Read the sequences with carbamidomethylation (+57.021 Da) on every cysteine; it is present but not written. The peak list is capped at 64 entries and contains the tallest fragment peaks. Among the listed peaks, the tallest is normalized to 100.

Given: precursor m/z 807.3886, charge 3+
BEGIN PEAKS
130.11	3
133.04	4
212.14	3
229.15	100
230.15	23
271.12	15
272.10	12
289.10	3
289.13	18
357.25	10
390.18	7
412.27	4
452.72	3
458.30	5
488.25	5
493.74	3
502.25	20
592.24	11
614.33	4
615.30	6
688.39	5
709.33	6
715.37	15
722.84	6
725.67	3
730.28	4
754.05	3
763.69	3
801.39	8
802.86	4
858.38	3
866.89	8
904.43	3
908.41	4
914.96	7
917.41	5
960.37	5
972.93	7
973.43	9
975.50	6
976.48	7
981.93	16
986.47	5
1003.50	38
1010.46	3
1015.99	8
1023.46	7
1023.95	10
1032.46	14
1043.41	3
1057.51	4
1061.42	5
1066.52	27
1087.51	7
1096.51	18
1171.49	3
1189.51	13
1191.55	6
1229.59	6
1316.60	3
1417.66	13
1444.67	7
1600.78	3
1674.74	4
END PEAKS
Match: CKTSDGRVVPESQCQTETKPL, very high, 99%
PTMs: only the fixed ones
Formula: C98H166N30O37S2
Precursor error: -1.3 ppm
Source protein: ADAMTS-like protein 2 (Adamtsl2, Q7TSK7)
Location: 770-790
Neutral mass: 2419.144 Da
Order not shown by the fragments: S4-D5, G6-V8, P10-E11, S12-Q13, P20-L21
Annotated peaks:
133.04 a1
212.14 int(KT-H2O)
229.15 y2
230.15 int(KT)
271.12 b2-H2O
272.10 b2-NH3
289.10 int(QC)
289.13 b2
357.25 y3
390.18 b3
412.27 int(GRVV)
452.72 b8^2
458.30 y4
493.74 b9-NH3^2
502.25 b9^2
592.24 b5
615.30 b11^2
688.39 y6
709.33 y12^2
722.84 b13^2
730.28 int(PESQCQ)
754.05 y20^3
801.39 parent-H2O^3
802.86 b14^2
858.38 b15-NH3^2
866.89 b15^2
904.43 b8
908.41 b16-H2O^2
914.96 y16^2
917.41 b16^2
972.93 b17-H2O^2
973.43 b17-NH3^2
975.50 a9
976.48 y8
981.93 b17^2
986.47 b9-NH3
1003.50 b9
1015.99 y18^2
1023.46 b18-H2O^2
1023.95 b18-NH3^2
1032.46 b18^2
1057.51 y19-H2O^2
1066.52 y19^2
1087.51 y9-NH3
1096.51 b19^2
1229.59 b11
1417.66 y12
1444.67 b13

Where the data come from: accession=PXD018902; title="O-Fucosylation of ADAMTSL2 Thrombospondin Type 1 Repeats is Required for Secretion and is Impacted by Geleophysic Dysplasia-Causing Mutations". Source organism: Mus musculus. Sample details: strain: HEK293T (expression host); material: purified recombinant ADAMTSL2-Myc-6xHis protein. Digestion: chymotrypsin. MS/MS on Q Exactive, fragmentation by HCD.